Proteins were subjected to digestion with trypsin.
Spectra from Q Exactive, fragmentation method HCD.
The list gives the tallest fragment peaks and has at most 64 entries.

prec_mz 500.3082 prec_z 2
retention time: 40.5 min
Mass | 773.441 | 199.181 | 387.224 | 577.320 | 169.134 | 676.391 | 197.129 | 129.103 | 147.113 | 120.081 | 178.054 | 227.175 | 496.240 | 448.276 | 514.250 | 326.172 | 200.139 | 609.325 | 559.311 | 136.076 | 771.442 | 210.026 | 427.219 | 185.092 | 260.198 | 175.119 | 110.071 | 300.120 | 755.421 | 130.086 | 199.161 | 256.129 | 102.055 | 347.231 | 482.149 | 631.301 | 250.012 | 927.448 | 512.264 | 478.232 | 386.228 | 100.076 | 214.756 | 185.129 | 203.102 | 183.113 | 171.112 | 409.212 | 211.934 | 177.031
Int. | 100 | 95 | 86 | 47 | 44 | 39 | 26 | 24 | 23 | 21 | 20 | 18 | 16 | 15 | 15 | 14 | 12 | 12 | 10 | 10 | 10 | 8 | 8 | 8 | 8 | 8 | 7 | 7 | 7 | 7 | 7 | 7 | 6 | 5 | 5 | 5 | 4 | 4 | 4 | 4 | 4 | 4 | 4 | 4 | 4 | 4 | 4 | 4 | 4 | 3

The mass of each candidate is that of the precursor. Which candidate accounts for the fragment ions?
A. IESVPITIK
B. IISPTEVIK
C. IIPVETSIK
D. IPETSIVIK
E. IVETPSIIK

C, sequence IIPVETSIK.

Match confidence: firm, 99%
Labelled peaks: 102.055 -> imm. E | 129.103 -> y1-H2O | 130.086 -> y1-NH3 | 147.113 -> y1 | 169.134 -> int PV-CO | 197.129 -> int PV | 199.181 -> a2 | 227.175 -> b2 | 260.198 -> y2 | 326.172 -> int PVE | 347.231 -> y3 | 387.224 -> y7^2 | 427.219 -> int PVET | 448.276 -> y4 | 514.250 -> int PVETS | 559.311 -> y5-H2O | 577.320 -> y5 | 676.391 -> y6 | 755.421 -> y7-H2O | 773.441 -> y7